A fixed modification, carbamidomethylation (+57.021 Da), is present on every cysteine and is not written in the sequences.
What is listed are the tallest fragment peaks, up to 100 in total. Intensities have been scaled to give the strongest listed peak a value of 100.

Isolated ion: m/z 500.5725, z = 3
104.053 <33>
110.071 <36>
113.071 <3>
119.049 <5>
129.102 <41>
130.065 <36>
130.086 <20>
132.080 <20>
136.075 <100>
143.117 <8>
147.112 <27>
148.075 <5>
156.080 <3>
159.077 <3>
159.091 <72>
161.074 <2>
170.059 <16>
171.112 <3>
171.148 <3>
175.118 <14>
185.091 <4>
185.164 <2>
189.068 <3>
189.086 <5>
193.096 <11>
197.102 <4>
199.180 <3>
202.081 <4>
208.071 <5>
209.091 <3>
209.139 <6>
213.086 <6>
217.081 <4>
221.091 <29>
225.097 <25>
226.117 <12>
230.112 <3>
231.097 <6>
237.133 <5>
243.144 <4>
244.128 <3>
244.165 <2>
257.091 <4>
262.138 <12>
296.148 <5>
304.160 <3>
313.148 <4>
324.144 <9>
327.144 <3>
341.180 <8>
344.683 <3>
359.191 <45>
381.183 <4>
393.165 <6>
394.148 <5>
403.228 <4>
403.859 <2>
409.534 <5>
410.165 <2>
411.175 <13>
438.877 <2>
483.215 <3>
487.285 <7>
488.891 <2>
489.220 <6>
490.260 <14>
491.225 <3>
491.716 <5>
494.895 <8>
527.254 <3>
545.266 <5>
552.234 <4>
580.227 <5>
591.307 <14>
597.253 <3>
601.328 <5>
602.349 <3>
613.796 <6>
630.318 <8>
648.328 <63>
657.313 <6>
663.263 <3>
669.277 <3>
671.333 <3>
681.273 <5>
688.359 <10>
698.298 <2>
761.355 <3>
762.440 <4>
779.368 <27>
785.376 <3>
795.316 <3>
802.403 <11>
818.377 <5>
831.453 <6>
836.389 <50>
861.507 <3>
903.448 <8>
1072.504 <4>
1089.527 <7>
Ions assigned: 159.091: imm(W), 359.191: y3, 129.102: y1-18, 110.071: imm(H), 147.112: y1, 130.086: y1-17, 411.175: b3, 262.138: y2, 802.403: y7, 688.359: y6, 341.180: y3-18, 903.448: y8, 494.895: precursor-17(3+), 487.285: y4, 1089.527: y9, 393.165: b3-18, 613.796: y10(2+), 657.313: y11(2+), 409.534: y10(3+), 601.328: y5, 545.266: y9(2+), 1072.504: y9-17, 795.316: b6-17, 344.683: y6(2+), 785.376: y7-17, 671.333: y6-17, 244.128: y2-18, 597.253: b4, 698.298: b5
Best candidate: WSHWTNSNKPDK (0.99)
Elemental formula: C67H94N20O20
Precursor mass error: +0.2 ppm
Intensity explained: 35%
Backbone bonds with an ion: 11 of 11
Neutral mass: 1498.696 Da
Residues the ladder does not order: none
Likely interfering peptide: YGMGTSVER (2+), giving 175.118: y1, 221.091: b2, 304.160: y2, 403.228: y3, 490.260: y4, 591.307: y5, 648.328: y6, 779.368: y7, 836.389: y8

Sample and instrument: Material from Sparus aurata was analysed. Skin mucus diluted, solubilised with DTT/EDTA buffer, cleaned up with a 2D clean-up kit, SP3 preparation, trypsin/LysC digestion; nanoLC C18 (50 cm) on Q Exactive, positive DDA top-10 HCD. Conditions of this sample: material: skin mucus; treatment: hypoxia. Proteins were cut into peptides with trypsin. Acquisition instrument: Q Exactive.